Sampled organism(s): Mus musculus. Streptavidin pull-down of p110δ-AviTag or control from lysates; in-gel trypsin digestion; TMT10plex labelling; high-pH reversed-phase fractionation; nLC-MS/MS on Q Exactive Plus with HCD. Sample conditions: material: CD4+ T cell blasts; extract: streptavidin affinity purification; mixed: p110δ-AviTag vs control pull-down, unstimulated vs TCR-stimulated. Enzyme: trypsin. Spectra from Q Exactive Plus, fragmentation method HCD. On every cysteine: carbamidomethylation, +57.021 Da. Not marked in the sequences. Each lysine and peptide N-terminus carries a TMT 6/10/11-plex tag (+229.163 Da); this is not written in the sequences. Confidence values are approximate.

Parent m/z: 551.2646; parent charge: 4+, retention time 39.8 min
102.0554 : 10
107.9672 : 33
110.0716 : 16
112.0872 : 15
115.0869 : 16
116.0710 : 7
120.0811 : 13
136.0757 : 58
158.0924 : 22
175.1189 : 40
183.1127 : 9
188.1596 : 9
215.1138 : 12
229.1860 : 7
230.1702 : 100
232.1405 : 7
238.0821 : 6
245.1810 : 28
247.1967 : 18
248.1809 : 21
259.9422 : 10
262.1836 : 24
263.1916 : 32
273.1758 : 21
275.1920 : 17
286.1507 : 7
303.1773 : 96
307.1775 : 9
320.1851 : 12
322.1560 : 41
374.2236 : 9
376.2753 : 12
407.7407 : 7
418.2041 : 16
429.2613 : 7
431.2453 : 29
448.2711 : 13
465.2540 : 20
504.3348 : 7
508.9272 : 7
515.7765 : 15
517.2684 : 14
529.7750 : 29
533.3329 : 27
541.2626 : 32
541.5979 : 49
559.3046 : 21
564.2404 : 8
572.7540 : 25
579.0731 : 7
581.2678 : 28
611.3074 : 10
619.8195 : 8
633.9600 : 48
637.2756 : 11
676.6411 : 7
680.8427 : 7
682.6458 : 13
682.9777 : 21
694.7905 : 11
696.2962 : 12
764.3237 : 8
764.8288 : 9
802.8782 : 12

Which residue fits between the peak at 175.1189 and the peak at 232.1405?
The residue mass of glycine (G) is 57.0215, which matches the gap of 57.0216.

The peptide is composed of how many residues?
It has 17 residues.

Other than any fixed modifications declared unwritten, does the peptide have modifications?
The answer is no.

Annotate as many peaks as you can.
| m/z | ion |
|---|---|
| 102.0554 | imm. E |
| 112.0872 | imm. R-NH3 |
| 136.0757 | imm. Y |
| 158.0924 | y1-NH3 |
| 175.1189 | y1 |
| 215.1138 | y2-NH3 |
| 230.1702 | whole tag |
| 232.1405 | y2 |
| 286.1507 | y3-NH3 |
| 303.1773 | y3 |
| 374.2236 | b2 |
| 407.7407 | b6(2+) |
| 418.2041 | y4 |
| 431.2453 | b3 |
| 465.2540 | b7(2+) |
| 529.7750 | b8(2+) |
| 541.2626 | b12(3+) |
| 541.5979 | b12(3+) M+1 |
| 559.3046 | b4 |
| 564.2404 | y5-NH3 |
| 572.7540 | y9(2+) |
| 581.2678 | y5 |
| 611.3074 | b9(2+) |
| 633.9600 | b14(3+) |
| 637.2756 | y10(2+) |
| 676.6411 | b16(3+) |
| 680.8427 | b10-NH3(2+) |
| 694.7905 | y11(2+) |
| 696.2962 | y6 |
| 764.3237 | y12-NH3(2+) |
| 764.8288 | y12-NH3(2+) M+1 |
| 802.8782 | b12-NH3(2+) |

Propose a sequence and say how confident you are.
SGGQVRDEYREDYDAGR, 99%

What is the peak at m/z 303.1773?
For m/z 303.1773, the assignment is y3: the last 3 residues (AGR), charge 1+.

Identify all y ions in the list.
y1, y2, y3, y4, y5, y6, y9, y10 and y11.

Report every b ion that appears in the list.
b2, b3, b4, b6, b7, b8, b9, b12, b14 and b16.

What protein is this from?
Nuclear cap-binding protein subunit 2 (Ncbp2, Q9CQ49), residues 130 to 146.